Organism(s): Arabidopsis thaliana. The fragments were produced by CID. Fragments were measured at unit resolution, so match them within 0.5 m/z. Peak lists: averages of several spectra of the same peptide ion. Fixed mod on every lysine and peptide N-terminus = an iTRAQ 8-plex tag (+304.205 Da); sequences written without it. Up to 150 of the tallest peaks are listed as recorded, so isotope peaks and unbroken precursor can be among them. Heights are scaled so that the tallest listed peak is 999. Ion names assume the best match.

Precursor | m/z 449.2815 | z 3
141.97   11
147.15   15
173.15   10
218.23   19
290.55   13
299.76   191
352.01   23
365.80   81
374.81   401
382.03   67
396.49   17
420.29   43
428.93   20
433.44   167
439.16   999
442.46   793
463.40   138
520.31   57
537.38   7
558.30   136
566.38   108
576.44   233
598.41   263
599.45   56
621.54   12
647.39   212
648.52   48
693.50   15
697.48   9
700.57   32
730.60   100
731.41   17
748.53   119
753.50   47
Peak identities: 598.41: y2 +FK | 299.76: y2^2 | 442.46: y5^2 +IAT | 463.40: b2 +AS | 576.44: b3 +I | 647.39: b4 +A | 748.53: b5 +T | 374.81: b5^2 | 753.50: y4-NH3 | 730.60: b5-H2O | 365.80: b5-H2O^2 | 439.16: b6-H2O^2 | 433.44: y5-H2O^2 or y1-H2O | 599.45: y2 iso1 | 648.52: b4 iso1 | 731.41: b5-H2O iso1
Proposed sequence: ASIATFK
Reliability: good, 95%
Mods: only the fixed ones; Chemical formula: C48[13C]14H104N14[15N]2O16; Calculated monoisotopic mass: 1344.8227 Da; Source protein: Large ribosomal subunit protein uL5c (RPL5, O04603); Order not shown by the fragments: A1-S2, F6-K7